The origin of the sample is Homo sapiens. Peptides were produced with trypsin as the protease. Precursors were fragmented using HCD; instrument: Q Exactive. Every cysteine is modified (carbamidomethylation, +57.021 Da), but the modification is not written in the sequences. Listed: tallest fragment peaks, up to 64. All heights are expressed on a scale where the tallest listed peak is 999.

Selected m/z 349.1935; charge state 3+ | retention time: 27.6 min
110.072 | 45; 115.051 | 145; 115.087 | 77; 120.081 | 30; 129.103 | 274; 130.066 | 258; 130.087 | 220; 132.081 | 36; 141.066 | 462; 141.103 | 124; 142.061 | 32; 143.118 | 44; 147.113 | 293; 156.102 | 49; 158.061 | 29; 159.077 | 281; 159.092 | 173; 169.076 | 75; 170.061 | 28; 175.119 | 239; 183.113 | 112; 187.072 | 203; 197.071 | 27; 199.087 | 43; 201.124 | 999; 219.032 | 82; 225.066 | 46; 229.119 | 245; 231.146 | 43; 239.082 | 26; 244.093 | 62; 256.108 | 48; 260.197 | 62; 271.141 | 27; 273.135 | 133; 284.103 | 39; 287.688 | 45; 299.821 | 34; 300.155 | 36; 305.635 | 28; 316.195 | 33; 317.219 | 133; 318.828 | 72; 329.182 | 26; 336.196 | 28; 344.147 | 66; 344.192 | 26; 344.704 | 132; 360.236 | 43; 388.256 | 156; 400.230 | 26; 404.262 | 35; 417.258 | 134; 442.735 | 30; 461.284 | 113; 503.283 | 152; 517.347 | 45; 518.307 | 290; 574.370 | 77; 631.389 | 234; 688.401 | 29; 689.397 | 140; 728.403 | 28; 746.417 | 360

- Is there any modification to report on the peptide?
  Yes, this peptide has a diglycine remnant of ubiquitin on K7.

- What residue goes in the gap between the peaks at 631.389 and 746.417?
  It works out to 115.028, which fits aspartate (D) (residue mass 115.027).

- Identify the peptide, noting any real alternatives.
  ADIDLTK[+114.0429]R (0.85) or ADLDITK[+114.0429]R (0.10)

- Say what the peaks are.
  m/z 175.119: y1 +R
m/z 417.258: y2 +K[+114.0429]
m/z 518.307: y3 +T
m/z 631.389: y4 +L
m/z 316.195: y4²⁺
m/z 746.417: y5 +D
m/z 187.072: b2 +AD
m/z 300.155: b3 +I
m/z 400.230: y2-NH3
m/z 728.403: y5-H2O
m/z 159.077: a2
m/z 344.147: int DID